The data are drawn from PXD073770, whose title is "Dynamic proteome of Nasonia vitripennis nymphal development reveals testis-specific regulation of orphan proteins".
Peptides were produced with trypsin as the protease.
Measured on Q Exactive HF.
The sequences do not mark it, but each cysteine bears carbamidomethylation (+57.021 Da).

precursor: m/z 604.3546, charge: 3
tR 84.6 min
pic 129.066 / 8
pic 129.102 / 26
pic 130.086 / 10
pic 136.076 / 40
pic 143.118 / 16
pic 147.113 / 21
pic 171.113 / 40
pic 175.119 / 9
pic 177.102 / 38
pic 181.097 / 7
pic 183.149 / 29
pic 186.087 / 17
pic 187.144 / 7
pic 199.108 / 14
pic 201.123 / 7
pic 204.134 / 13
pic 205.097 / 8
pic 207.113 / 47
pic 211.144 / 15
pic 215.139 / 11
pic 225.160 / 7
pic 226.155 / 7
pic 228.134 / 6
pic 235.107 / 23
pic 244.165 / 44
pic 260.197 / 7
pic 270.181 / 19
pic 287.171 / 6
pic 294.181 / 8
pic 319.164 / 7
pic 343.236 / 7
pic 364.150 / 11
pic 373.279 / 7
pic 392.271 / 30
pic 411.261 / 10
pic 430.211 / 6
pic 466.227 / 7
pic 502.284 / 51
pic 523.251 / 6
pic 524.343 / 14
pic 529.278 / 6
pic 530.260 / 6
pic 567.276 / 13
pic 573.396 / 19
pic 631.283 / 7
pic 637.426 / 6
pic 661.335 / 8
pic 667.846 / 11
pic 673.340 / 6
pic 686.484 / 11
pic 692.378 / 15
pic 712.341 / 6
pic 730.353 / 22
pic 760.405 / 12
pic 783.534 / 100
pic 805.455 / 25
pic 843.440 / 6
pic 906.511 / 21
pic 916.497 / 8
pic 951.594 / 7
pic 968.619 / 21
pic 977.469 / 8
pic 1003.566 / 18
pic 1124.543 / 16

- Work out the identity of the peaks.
  y1 +K 147.113 | y2 +L 260.197 | y3 +L 373.279 | y3²⁺ 187.144 | y5 +SL 573.396 | y6 +L 686.484 | y7 +P 783.534 | y7²⁺ 392.271 | y9 +GQ 968.619 | b2 +VA 171.113 | b3 +V 270.181 | b6 +MGA 529.278 | b8 +SG 673.340 | b9 +G 730.353 | b10 +I 843.440 | y1-H2O 129.102 | y1-NH3 130.086 | y9-NH3 951.594 | b9-H2O 712.341 | a2 143.118 | int. GGI 228.134 | int. PLSL 411.261 | int. PLSLL 524.343 | int. PLSLLL 637.426

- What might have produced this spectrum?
  - VAVMGASGGIGQPLSLLLK (0.99)

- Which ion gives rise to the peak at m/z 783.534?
  The identity of the m/z 783.534 peak is y7: the last 7 residues (PLSLLLK), charge 1+.